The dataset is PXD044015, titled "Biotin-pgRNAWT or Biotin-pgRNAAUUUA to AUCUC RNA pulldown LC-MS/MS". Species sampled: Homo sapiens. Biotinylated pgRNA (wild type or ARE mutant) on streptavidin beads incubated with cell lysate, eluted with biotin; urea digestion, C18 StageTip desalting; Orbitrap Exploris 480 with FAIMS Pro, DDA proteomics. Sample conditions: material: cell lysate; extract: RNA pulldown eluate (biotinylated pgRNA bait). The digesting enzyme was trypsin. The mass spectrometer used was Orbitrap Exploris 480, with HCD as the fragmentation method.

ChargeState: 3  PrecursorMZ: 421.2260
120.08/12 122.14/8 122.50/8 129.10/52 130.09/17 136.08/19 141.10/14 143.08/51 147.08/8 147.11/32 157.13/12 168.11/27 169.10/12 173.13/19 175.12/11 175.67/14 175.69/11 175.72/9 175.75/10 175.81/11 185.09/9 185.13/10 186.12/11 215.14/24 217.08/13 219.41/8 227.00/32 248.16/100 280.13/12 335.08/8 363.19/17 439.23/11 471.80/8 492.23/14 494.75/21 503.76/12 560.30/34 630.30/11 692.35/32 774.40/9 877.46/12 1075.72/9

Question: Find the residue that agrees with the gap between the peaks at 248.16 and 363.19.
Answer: Subtraction gives 115.03, which matches the residue mass of aspartate (D) (115.03).

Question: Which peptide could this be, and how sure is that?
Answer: AALEK(+57.02)SLEDTK
Probability correct: 90%
Next best: none close

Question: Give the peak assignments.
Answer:
129.10	y1-18
130.09	y1-17
143.08	b2
147.11	y1
157.13	int AL-28
185.13	int AL
217.08	int DT
248.16	y2
363.19	y3
439.23	y7^2
492.23	y4
494.75	y8-18^2
503.76	y8^2
560.30	y9^2
692.35	y6
877.46	y7

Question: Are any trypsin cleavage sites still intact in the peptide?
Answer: No.